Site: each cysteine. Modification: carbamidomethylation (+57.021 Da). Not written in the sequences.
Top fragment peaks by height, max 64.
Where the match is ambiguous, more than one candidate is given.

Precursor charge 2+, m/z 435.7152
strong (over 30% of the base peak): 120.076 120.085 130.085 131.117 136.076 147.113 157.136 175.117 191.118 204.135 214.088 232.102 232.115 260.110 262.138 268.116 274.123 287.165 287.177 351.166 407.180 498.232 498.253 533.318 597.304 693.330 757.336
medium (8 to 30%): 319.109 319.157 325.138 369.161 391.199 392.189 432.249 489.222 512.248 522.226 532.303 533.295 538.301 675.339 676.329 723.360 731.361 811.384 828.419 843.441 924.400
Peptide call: LCVFM(+15.99)GK, 99%
Theoretical neutral mass: 869.4139 Da
Intensity explained: 25%
Bonds covered: 6 of 6
Order not shown by the fragments: none
Peak annotations: 130.09 (y1-NH3) | 147.11 (y1) | 204.14 (y2) | 274.12 (b2) | 351.17 (y3) | 498.23 (y4) | 597.30 (y5) | 757.34 (y6)

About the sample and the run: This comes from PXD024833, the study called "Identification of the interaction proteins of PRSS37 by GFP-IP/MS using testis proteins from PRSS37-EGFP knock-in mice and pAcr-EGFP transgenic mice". The analysed material came from Mus musculus. Sample conditions: material: testis; genotype: PRSS37-EGFP knock-in heterozygous; extract: anti-GFP immunoprecipitation. Proteolytic enzyme: trypsin. Instrument for these spectra: TripleTOF 5600.